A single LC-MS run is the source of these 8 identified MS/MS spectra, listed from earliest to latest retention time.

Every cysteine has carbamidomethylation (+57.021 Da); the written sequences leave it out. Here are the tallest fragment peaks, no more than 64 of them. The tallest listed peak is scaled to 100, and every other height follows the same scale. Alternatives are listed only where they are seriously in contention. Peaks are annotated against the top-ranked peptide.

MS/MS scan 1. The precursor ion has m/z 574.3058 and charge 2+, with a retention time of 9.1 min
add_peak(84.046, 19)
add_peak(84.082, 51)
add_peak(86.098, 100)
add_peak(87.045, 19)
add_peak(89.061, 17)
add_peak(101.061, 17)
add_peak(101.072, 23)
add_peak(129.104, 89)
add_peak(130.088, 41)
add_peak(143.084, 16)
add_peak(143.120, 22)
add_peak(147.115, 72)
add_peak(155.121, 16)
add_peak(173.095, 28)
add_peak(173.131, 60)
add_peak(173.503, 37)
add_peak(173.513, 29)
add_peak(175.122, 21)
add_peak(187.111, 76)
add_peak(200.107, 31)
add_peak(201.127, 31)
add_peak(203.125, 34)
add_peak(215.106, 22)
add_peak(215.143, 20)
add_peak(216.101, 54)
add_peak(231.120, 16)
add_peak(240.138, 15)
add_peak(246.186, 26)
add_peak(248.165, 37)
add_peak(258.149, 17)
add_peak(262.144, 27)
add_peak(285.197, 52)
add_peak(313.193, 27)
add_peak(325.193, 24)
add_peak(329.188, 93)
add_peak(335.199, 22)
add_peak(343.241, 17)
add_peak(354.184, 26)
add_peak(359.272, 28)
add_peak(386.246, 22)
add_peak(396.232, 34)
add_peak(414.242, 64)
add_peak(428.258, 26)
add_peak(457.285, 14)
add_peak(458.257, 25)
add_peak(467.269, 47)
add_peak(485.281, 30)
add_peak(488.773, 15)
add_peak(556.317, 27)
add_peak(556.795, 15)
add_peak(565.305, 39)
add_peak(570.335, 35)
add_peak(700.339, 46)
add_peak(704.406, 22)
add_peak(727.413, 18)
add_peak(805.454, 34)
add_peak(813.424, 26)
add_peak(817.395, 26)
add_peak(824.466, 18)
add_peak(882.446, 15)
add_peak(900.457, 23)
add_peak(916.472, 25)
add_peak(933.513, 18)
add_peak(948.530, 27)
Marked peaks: 147.12 -> y1, 248.17 -> y2, 335.20 -> y3, 700.34 -> b6, 813.42 -> b7, 900.46 -> b8, 129.10 -> y1-H2O, 130.09 -> y1-NH3, 882.45 -> b8-H2O, 143.12 -> a2, 565.31 -> precursor-H2O 2+, 84.05 -> imm. E-H2O, 84.08 -> imm. K-NH3, 86.10 -> imm. L/I
Interpretation: GLRDEELSTK
Estimated confidence: 90%

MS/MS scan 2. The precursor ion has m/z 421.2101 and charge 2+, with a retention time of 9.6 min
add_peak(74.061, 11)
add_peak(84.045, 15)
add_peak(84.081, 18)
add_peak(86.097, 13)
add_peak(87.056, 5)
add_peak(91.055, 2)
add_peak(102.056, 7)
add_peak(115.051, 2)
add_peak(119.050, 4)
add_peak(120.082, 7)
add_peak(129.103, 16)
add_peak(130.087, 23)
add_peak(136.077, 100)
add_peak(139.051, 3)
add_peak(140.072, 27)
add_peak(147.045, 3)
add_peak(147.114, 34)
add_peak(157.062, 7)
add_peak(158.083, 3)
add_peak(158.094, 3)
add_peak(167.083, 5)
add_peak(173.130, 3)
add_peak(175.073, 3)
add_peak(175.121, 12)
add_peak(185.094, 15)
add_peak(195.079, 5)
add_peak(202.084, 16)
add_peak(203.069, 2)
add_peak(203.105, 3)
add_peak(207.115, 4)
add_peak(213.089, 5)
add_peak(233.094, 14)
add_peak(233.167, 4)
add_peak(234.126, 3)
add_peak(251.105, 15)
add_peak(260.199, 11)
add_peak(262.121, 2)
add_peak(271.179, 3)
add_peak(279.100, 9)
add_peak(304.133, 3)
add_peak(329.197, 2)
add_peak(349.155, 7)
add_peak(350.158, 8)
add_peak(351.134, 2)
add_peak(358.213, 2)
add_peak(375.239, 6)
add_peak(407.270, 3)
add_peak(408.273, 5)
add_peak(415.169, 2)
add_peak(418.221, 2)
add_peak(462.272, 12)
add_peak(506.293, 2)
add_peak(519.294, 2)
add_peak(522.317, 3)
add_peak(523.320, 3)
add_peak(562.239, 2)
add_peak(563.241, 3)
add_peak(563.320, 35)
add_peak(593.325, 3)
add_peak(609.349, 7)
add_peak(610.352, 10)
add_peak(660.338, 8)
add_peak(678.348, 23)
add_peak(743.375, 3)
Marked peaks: 175.12 -> y1, 375.24 -> y3, 462.27 -> y4, 563.32 -> y5, 678.35 -> y6, 279.10 -> b2, 158.09 -> y1-NH3, 271.18 -> y2-NH3, 358.21 -> y3-NH3, 660.34 -> y6-H2O, 251.11 -> a2, 157.06 -> int(SS-H2O), 175.07 -> int(SS), 74.06 -> imm. T, 86.10 -> imm. L/I, 136.08 -> imm. Y
Interpretation: YDTSSLR
Estimated confidence: 99%

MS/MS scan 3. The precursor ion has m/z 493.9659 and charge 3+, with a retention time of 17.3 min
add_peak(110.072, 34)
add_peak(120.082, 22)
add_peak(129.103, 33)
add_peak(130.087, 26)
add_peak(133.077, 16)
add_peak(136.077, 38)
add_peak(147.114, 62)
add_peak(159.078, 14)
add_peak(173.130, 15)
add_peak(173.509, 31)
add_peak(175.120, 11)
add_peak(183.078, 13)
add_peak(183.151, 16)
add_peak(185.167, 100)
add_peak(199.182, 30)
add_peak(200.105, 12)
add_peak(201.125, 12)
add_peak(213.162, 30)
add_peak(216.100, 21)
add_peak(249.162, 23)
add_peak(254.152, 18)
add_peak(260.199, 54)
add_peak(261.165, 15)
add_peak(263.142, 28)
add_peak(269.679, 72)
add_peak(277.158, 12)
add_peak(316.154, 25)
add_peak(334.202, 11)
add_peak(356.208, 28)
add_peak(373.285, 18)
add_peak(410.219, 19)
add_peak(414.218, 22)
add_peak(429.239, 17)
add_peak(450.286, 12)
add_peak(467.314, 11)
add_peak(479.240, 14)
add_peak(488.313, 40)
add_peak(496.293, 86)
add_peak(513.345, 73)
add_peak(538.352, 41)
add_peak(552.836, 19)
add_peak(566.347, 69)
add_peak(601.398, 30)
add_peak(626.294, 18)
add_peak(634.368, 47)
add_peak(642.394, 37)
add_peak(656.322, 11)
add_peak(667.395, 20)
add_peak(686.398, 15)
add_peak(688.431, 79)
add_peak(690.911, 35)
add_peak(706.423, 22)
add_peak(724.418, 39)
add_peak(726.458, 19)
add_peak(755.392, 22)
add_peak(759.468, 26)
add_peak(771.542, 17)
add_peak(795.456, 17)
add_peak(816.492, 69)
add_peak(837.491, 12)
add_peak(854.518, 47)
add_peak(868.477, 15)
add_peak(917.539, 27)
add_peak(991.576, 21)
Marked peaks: 147.11 -> y1, 260.20 -> y2, 513.35 -> y5, 726.46 -> y7, 854.52 -> y8, 991.58 -> y9, 496.29 -> y9 2+, 552.84 -> y10 2+, 634.37 -> y11 2+, 690.91 -> y12 2+, 213.16 -> b2, 868.48 -> b7, 667.40 -> b12 2+, 129.10 -> y1-H2O, 130.09 -> y1-NH3, 837.49 -> y8-NH3, 185.17 -> a2, 254.15 -> int(VPG), 414.22 -> int(YIH), 479.24 -> int(HQNV), 110.07 -> imm. H, 136.08 -> imm. Y
Interpretation: VLYIHQNVPGVLK
Estimated confidence: 99%

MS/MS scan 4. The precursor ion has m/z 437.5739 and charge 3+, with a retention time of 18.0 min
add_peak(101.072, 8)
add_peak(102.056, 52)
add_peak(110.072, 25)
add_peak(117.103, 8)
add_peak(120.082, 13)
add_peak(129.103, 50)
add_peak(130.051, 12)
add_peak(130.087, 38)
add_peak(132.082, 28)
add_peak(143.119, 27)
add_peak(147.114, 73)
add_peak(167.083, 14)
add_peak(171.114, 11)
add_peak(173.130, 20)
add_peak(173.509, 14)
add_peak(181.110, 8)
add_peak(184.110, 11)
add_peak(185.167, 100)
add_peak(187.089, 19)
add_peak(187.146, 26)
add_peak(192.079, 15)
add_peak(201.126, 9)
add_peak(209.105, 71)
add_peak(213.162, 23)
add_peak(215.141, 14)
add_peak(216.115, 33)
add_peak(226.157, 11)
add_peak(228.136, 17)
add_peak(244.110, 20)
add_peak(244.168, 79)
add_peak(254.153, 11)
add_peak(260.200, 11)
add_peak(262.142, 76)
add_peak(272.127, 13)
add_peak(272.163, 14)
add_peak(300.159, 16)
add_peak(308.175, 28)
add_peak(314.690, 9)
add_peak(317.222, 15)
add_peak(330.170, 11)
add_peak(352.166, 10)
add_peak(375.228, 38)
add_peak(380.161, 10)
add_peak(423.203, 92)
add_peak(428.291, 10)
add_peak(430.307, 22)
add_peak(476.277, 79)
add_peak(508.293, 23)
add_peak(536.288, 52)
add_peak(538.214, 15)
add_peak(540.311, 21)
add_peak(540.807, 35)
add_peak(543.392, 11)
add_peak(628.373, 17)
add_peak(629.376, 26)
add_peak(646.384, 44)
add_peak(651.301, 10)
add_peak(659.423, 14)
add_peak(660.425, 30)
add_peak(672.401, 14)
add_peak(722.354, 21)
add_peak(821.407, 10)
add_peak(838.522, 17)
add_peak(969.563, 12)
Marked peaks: 147.11 -> y1, 262.14 -> y2, 375.23 -> y3, 476.28 -> y4, 646.38 -> y6, 209.11 -> b2, 308.18 -> b3, 423.20 -> b4, 536.29 -> b5, 722.35 -> b7, 129.10 -> y1-H2O, 130.09 -> y1-NH3, 628.37 -> y6-H2O, 314.69 -> y6-H2O 2+, 181.11 -> a2, 508.29 -> a5, 254.15 -> int(GLT-H2O), 272.16 -> int(GLT), 300.16 -> int(LEG), 330.17 -> int(TLD), 352.17 -> int(HVD), 102.06 -> imm. E, 110.07 -> imm. H
Interpretation: AHVDLEGLTLDK
Estimated confidence: 99%
Further peaks fit a co-eluting peptide: IVQMGTHILGIK, charge 3, m/z 437.26; its peaks: 213.16 -> b2, 260.20 -> y2, 317.22 -> y3, 430.31 -> y4, 543.39 -> y5, 838.52 -> y8, 969.56 -> y9

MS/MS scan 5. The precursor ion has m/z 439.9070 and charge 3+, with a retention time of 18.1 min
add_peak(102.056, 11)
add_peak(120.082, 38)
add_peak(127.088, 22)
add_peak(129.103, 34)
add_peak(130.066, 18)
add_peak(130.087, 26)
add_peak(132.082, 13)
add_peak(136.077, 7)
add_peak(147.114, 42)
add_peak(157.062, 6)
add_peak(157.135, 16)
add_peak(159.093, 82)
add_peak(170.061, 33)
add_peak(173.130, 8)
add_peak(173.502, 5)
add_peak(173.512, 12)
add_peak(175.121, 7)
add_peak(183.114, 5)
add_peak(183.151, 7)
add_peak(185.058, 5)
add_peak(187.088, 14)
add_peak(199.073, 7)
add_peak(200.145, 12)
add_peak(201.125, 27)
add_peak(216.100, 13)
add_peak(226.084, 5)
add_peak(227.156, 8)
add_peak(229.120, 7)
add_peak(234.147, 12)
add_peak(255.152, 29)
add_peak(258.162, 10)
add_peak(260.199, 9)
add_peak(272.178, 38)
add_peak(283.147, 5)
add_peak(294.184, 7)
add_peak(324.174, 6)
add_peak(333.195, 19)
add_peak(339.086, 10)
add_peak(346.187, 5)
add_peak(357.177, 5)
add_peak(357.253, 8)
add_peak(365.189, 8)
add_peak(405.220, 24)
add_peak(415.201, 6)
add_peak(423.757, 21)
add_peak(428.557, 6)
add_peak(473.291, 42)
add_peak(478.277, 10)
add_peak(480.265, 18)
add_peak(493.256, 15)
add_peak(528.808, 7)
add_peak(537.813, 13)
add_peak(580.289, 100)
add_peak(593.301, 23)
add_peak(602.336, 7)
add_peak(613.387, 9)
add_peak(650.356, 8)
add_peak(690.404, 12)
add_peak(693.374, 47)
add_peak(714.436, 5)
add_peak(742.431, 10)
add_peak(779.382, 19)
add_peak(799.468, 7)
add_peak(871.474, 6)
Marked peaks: 147.11 -> y1, 333.20 -> y2, 480.27 -> y3, 690.40 -> y5, 423.76 -> y6 2+, 473.29 -> y7 2+, 537.81 -> y8 2+, 602.34 -> y9 2+, 129.10 -> y1-H2O, 130.09 -> y1-NH3, 528.81 -> y8-H2O 2+, 226.08 -> b2-H2O, 216.10 -> a2, 102.06 -> imm. E, 120.08 -> imm. F, 159.09 -> imm. W
Interpretation: NEEVRPIFWK
Estimated confidence: 99%

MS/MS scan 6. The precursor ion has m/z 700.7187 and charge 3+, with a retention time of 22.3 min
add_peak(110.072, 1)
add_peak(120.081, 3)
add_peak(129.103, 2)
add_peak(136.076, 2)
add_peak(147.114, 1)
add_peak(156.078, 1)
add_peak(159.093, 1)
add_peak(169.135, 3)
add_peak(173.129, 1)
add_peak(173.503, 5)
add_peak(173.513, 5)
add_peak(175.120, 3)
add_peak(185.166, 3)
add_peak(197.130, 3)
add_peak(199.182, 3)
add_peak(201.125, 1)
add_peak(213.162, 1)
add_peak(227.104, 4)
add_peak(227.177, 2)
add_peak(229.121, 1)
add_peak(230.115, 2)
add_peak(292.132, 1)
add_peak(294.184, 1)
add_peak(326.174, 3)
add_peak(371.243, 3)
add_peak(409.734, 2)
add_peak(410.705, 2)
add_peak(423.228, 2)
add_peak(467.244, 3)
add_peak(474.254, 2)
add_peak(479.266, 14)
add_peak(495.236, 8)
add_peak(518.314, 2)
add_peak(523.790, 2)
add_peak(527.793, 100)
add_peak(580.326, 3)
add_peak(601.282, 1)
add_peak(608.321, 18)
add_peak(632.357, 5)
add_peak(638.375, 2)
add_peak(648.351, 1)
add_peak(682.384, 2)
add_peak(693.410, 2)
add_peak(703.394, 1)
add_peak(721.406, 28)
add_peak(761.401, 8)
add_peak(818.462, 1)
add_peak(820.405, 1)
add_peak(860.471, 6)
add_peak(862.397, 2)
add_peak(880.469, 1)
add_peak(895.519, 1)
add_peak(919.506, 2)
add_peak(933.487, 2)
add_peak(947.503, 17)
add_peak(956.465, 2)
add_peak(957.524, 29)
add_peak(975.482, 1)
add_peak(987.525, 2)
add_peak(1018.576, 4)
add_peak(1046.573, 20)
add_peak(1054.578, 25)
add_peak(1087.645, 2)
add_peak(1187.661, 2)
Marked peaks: 175.12 -> y1, 371.24 -> y3, 518.31 -> y4, 632.36 -> y5, 761.40 -> y6, 860.47 -> y7, 957.52 -> y8, 479.27 -> y8 2+, 1054.58 -> y9, 527.79 -> y9 2+, 230.12 -> b2, 495.24 -> b4, 608.32 -> b5, 721.41 -> b6, 818.46 -> b7, 409.73 -> b7 2+, 947.50 -> b8, 474.25 -> b8 2+, 1046.57 -> b9, 523.79 -> b9 2+, 703.39 -> b6-H2O, 467.24 -> a4, 580.33 -> a5, 693.41 -> a6, 919.51 -> a8, 1018.58 -> a9, 169.14 -> int(VP-CO), 197.13 -> int(VP), 199.18 -> int(IL-CO), 201.13 -> int(EV-CO), 227.10 -> int(PE), 227.18 -> int(IL), 229.12 -> int(EV), 294.18 -> int(VPP), 326.17 -> int(PEV), 423.23 -> int(PEVP), 110.07 -> imm. H, 120.08 -> imm. F
Interpretation: TQQHILPEVPPVENFPVR
Estimated confidence: 99%

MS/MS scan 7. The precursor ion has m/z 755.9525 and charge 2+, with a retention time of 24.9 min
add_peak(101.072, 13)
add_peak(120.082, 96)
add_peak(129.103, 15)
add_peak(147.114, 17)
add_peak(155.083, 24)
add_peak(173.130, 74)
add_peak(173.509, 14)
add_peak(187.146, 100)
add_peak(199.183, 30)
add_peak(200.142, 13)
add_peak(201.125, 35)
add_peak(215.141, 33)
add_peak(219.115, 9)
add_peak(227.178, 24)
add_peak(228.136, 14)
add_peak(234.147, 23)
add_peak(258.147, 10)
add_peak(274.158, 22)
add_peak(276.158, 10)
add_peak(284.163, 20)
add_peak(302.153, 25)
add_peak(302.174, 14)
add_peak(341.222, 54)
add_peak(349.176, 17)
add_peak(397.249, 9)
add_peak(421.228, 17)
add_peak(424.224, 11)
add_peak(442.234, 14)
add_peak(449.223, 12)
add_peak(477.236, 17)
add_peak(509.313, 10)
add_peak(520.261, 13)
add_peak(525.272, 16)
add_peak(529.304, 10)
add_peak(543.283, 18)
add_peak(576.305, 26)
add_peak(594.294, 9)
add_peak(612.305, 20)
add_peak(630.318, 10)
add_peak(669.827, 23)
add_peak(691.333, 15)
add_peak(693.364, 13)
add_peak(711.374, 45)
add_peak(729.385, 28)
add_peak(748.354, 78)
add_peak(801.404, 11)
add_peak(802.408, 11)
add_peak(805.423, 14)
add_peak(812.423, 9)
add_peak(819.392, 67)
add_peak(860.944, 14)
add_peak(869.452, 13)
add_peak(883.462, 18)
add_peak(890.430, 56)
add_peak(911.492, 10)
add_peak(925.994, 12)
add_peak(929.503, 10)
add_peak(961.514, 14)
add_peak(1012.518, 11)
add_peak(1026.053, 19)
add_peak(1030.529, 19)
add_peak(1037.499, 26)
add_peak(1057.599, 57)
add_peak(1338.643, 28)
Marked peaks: 147.11 -> y1, 234.15 -> y2, 1057.60 -> y10, 529.30 -> y10 2+, 227.18 -> b2, 341.22 -> b3, 129.10 -> y1-H2O, 199.18 -> a2
Interpretation: LLNLPTGVNLELSK
Estimated confidence: 90%

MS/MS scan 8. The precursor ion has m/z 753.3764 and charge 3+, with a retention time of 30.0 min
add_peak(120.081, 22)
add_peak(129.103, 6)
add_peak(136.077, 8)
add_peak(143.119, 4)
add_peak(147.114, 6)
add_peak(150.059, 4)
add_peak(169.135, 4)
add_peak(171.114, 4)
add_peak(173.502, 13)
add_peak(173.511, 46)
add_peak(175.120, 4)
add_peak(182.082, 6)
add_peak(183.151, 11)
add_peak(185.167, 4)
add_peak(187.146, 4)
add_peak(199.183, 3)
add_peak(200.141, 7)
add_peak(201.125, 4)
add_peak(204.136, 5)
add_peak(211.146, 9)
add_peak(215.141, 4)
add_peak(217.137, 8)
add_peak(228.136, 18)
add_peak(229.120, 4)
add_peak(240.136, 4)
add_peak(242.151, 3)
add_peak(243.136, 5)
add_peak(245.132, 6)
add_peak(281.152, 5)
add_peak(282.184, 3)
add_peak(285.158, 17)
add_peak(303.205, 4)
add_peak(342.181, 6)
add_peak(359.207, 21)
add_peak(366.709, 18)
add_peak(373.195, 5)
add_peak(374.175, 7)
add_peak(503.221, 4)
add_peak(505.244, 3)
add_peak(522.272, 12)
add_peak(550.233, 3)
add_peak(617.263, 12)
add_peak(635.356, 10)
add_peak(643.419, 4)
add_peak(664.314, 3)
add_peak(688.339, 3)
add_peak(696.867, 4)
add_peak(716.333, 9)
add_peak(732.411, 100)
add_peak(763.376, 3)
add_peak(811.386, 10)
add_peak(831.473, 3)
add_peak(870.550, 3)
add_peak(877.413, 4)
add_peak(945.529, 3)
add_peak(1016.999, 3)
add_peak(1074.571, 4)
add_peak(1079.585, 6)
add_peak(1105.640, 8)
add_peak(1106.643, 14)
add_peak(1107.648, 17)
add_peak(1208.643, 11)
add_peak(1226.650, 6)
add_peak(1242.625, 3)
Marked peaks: 175.12 -> y1, 359.21 -> y3, 522.27 -> y4, 635.36 -> y5, 732.41 -> y6, 366.71 -> y6 2+, 831.47 -> y7, 945.53 -> y8, 1074.57 -> y9, 245.13 -> b2, 373.20 -> b3, 664.31 -> b6, 811.39 -> b7, 342.18 -> y3-NH3, 505.24 -> y4-NH3, 217.14 -> a2, 183.15 -> int(PL-CO), 211.15 -> int(PL), 374.18 -> int(PFE), 503.22 -> int(PFEE), 617.26 -> int(PFEEN), 716.33 -> int(PFEENV), 120.08 -> imm. F, 136.08 -> imm. Y
Interpretation: LMQFSGFPFEENVPLYPSR
Estimated confidence: 99%

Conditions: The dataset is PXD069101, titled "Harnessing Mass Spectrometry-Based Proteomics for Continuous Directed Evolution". Sample origin: Saccharomyces cerevisiae. Yeast OrthoRep populations carrying the Arabidopsis methionine synthases AtMS1 or AtMS2 were continuously evolved under rising selenomethionine in methionine-free medium. Label-free untargeted proteomics compared evolved with unevolved (starter) populations of each enzyme to assess target enzyme abundance and host methionine metabolic adaptation. Sample conditions: method: nano C18 LC, Orbitrap Fusion DDA, label-free. The digestion used trypsin. Which fragmentation method? HCD.